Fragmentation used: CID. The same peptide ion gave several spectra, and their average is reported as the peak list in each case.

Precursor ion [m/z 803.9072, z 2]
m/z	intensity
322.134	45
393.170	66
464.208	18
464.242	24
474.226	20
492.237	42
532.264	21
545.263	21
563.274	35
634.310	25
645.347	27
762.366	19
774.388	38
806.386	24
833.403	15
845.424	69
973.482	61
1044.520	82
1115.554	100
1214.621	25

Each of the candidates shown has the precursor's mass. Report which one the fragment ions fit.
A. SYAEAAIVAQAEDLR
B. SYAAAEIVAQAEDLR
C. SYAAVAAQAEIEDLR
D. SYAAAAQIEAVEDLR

C fits best.

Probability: 0.99
Matched peaks:
b3	322.134
b4	393.170
a5	464.242
b5-H2O	474.226
b5	492.237
y4	532.264
b6-H2O	545.263
b6	563.274
b7	634.310
y5	645.347
b8	762.366
y6	774.388
b9	833.403
y7	845.424
y8	973.482
y9	1044.520
y10	1115.554
y11	1214.621